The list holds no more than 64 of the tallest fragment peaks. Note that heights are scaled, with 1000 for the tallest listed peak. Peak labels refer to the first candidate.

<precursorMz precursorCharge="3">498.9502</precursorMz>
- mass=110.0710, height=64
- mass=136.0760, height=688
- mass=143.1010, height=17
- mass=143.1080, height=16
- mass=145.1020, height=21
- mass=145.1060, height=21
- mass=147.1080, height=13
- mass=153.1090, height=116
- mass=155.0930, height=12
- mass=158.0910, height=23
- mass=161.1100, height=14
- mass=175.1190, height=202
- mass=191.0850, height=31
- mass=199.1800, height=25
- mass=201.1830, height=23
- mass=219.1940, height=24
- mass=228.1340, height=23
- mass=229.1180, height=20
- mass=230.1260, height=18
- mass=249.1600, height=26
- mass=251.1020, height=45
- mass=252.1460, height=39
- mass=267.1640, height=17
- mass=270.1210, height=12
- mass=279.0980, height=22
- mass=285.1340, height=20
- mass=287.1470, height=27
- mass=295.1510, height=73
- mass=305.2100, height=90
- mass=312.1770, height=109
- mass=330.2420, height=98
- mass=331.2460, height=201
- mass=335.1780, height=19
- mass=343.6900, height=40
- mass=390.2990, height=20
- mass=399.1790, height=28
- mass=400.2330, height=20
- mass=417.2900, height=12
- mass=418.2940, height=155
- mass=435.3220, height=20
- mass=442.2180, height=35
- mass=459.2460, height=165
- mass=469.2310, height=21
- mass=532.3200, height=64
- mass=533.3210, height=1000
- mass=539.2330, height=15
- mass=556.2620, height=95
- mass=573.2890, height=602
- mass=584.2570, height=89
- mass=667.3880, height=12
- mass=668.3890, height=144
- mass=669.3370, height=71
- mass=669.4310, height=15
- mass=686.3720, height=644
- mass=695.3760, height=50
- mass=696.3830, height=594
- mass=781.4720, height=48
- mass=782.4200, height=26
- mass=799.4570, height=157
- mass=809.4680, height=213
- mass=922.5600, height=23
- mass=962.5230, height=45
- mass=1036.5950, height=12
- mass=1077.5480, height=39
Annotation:
175.1190,y1 +R
312.1770,y2 +H
459.2460,y3 +F
230.1260,y3++
573.2890,y4 +N
287.1470,y4++
686.3720,y5 +L
343.6900,y5++
799.4570,y6 +L
400.2330,y6++
962.5230,y7 +Y
1077.5480,y8 +D
418.2940,b1 +(+304.21)-I
533.3210,b2 +D
696.3830,b3 +Y
809.4680,b4 +L
922.5600,b5 +L
1036.5950,b6 +N
158.0910,y1-NH3
295.1510,y2-NH3
442.2180,y3-NH3
556.2620,y4-NH3
669.3370,y5-NH3
335.1780,y5-NH3++
782.4200,y6-NH3
390.2990,a1
668.3890,a3
781.4720,a4
228.1340,LN internal
251.1020,DY-CO internal
279.0980,DY internal
285.1340,FH internal
399.1790,NFH internal
110.0710,H immonium
136.0760,Y immonium
305.2100,intact tag
Peptide candidates:
  (+304.21)-IDYLLNFHR | 0.99
Molecular formula: C63[13C]7H107N18[15N]O17
Calculated mass: 1493.8298 Da
Error: -0.7 ppm
Share of listed intensity explained: 84%
Backbone bonds with an ion: 8 of 8
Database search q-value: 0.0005
Protein: Squalene synthase (PTTT1_LOCUS10173, A0A8J9SQZ5)
Protein positions: 57-65
Taxon: Phaeodactylum tricornutum
Measured neutral mass: 1493.829 Da
Residues whose order the peaks leave open: none

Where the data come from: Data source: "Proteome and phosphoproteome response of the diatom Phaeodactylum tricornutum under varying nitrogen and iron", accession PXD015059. Sample origin: Phaeodactylum tricornutum. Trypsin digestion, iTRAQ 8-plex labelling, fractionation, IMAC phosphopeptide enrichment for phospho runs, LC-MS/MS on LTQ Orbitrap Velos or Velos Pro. Experimental condition: material: cells. Digestion protease: trypsin. These spectra were measured on LTQ Orbitrap Velos.